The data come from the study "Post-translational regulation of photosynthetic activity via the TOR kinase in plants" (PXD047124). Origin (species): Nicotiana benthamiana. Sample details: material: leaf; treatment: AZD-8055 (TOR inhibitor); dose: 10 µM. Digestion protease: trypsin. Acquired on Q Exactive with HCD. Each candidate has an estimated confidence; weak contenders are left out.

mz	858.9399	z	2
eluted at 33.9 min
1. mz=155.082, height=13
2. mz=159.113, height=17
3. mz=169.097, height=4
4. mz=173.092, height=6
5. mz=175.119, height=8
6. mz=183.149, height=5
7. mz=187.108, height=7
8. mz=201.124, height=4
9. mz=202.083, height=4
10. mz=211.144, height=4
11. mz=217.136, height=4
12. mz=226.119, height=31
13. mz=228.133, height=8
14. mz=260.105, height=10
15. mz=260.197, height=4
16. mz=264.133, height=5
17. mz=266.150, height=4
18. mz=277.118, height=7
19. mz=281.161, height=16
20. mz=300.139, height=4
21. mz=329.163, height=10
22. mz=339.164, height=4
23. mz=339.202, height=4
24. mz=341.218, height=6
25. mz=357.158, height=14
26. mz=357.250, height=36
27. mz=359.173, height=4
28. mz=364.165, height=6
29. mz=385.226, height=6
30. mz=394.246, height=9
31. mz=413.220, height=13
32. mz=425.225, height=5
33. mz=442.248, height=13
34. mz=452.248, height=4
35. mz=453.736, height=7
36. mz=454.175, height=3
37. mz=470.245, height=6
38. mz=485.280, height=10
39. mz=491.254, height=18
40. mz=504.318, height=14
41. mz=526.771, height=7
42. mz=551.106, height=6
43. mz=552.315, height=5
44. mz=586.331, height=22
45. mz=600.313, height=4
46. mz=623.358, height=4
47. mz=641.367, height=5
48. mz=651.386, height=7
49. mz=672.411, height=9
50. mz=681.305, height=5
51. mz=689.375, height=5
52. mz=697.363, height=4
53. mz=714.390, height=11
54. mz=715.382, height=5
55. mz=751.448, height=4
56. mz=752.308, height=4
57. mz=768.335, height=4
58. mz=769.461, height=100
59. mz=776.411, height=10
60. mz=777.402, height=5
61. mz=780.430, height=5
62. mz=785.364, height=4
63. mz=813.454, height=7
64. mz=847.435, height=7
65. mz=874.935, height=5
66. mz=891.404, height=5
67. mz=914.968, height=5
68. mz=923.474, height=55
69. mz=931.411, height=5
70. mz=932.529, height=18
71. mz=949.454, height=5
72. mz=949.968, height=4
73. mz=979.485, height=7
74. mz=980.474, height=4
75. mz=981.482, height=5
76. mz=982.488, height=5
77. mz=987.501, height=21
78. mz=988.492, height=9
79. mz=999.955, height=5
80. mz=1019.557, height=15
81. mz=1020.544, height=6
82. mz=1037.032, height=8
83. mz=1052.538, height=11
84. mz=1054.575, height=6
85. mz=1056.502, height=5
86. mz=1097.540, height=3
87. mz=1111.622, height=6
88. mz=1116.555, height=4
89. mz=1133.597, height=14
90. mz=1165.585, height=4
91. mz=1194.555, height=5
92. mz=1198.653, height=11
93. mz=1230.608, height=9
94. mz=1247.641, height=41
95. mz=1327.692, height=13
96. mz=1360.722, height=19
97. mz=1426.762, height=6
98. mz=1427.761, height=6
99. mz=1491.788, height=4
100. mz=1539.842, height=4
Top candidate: GPAMINNSYPPAFPLK (confident)
Precursor mass error: -3.1 ppm
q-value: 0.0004
Observed mass: 1715.865 Da
Order taken from the database: G1-P2, P11-A12, L15-K16
Marked peaks:
260.20 y2
357.25 y3
504.32 y4
672.41 y6
769.46 y7
932.53 y8
1019.56 y9
1133.60 y10
1247.64 y11
1360.72 y12
155.08 b2
226.12 b3
357.16 b4
470.25 b5
785.36 b8
1230.61 y11-NH3
681.31 b7-NH3
768.34 b8-NH3
329.16 a4
442.25 a5
266.15 int. PPA
300.14 int. PAM
359.17 int. MIN
413.22 int. PAMI
623.36 int. PPAFPL